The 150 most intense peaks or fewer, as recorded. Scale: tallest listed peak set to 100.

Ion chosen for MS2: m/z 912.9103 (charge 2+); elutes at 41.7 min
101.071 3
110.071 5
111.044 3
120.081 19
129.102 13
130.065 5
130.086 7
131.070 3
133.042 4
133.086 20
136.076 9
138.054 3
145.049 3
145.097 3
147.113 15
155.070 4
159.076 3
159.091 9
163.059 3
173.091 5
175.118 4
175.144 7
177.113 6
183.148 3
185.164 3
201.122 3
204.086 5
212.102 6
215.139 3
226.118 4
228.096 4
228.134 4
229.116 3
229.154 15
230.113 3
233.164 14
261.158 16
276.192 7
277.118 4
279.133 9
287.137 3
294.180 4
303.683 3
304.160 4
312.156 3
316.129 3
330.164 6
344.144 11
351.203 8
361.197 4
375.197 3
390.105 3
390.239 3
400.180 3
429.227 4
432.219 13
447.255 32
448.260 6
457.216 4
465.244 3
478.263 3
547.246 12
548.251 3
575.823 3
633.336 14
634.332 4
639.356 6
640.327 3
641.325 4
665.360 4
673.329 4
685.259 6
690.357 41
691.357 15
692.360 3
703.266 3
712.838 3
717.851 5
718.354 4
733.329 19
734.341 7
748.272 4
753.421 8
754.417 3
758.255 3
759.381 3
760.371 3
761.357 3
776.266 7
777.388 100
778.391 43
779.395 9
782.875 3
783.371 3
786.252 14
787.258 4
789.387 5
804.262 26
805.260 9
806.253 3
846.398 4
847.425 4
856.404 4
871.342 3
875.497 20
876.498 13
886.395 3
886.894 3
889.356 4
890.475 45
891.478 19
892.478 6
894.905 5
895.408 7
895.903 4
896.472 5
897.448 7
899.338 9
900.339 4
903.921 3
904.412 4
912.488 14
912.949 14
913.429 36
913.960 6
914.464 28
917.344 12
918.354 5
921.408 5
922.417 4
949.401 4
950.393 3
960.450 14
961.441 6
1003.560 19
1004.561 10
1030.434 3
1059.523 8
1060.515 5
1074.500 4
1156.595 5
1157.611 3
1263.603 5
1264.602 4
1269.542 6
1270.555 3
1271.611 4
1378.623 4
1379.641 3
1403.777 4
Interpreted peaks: 733.329 y6, 120.081 imm. F, 261.158 y2, 147.113 y1, 960.450 y8, 432.219 y4, 129.102 y1-H2O, 547.246 y5, 159.091 imm. W, 1059.523 y9, 130.086 y1-NH3, 212.102 b3-H2O, 173.091 b2, 1263.603 y11, 846.398 y7, 133.042 imm. C(cam), 748.272 b8-H2O, 1264.602 y11 13C, 1378.623 y12, 375.197 y3, 145.097 a2, 287.137 b4, 548.251 y5 13C, 230.113 b3
Best match: ATGGC[Carbamidomethyl]DGFVNIWDGNNK, 90%
Mods: carbamidomethylation on C5; Elemental formula: C77H113N23O27S; Precursor mass error: +9.0 ppm; Backbone bonds with an ion: 14 of 16; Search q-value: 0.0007; Source protein: Mitotic checkpoint protein BUB3.1 (BUB3.1, Q9LJN8); Stretches of unproven order: A1-T2, G7-F8

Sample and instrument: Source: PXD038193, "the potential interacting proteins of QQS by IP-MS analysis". The sample comes from Arabidopsis thaliana. Sample conditions: material: anthers; time: flower stage 12-15; genotype: QQS overexpression (35S:QQS-Flag); extract: anti-FLAG immunoprecipitation. The protease here was trypsin. Fragmentation: HCD; instrument: LTQ.